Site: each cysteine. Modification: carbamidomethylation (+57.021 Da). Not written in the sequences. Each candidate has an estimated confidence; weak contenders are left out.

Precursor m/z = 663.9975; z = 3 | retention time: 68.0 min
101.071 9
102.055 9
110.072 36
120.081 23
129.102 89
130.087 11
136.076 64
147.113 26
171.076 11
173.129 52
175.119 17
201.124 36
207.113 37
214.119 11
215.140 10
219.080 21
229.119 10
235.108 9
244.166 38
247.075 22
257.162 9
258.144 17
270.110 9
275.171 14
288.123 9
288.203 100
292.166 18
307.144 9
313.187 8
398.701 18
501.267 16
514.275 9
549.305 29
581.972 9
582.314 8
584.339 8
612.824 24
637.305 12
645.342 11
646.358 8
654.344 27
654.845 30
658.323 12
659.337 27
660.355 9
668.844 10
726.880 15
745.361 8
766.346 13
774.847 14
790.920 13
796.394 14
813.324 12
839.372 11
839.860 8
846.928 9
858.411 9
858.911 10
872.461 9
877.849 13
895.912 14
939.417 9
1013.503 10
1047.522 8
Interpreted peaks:
* 147.113 = y1+
* 275.171 = y2+
* 501.267 = y4+
* 659.337 = y6+
* 796.394 = y7+
* 398.701 = y7++
* 612.824 = y11++
* 726.880 = y13++
* 790.920 = y14++
* 872.461 = y15++
* 581.972 = y15+++
* 247.075 = b2+
* 637.305 = b5+
* 766.346 = b6+
* 1047.522 = b9+
* 745.361 = b13++
* 858.411 = b15++
* 129.102 = y1-H2O+
* 130.087 = y1-NH3+
* 257.162 = y2-H2O+
* 258.144 = y2-NH3+
* 219.080 = a2+
* 658.323 = p-NH3+++
* 101.071 = Imm-Q
* 102.055 = Imm-E
* 110.072 = Imm-H
* 120.081 = Imm-F
* 136.076 = Imm-Y
* 858.911 = b15++ M+1
Top hit: DMYKVEPLAFHGTPEQK
Confidence: very strong, 99%
Monoisotopic mass: 1988.9666 Da; Error: +2.0 ppm; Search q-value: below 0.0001; Source protein: Beta-hexosaminidase subunit alpha (Hexa, P29416); Position in protein: 432-448; Organism: Mus musculus; Stretches of unproven order: D1-M2, P7-A9, G12-T13, P14-E15

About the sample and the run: Sample from Mus musculus. Recorded for this sample: genotype: wild type; health: healthy. The digesting enzyme was trypsin. The instrument in this experiment was Q Exactive HF-X; ions were fragmented by HCD.